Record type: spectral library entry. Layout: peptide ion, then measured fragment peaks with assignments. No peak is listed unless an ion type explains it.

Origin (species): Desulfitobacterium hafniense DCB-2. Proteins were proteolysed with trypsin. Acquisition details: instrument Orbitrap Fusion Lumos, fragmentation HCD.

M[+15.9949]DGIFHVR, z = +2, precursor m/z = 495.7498
110.072 : 33% immonium H; 112.088 : 2% immonium R-NH3; 120.082 : 19% immonium F; 158.094 : 6% y1-NH3; 175.121 : 64% y1
199.073 : 14% b2-CH4SO; 209.142 : 9% internal HV-CO; 235.076 : 2% a2; 237.137 : 12% internal HV; 245.061 : 5% b2-H2O
256.095 : 18% b3-CH4SO; 257.142 : 8% internal FH-CO; 257.163 : 7% y2-NH3; 263.072 : 42% b2; 274.190 : 29% y2
279.664 : 16% y4 2+; 285.137 : 34% internal FH; 302.083 : 2% b3-H2O; 320.094 : 21% b3; 384.206 : 9% internal FHV
394.223 : 18% y3-NH3; 398.222 : 5% internal IFH; 405.184 : 6% a4; 411.250 : 56% y3; 433.179 : 2% b4
455.244 : 7% internal GIFH; 541.293 : 11% y4-NH3; 558.319 : 100% y4; 654.377 : 2% y5-NH3; 671.404 : 18% y5
711.402 : 3% y6-NH3; 728.425 : 47% y6; 825.441 : 3% y7-H2O; 826.426 : 3% y7-NH3; 843.453 : 23% y7
Match confidence: 99%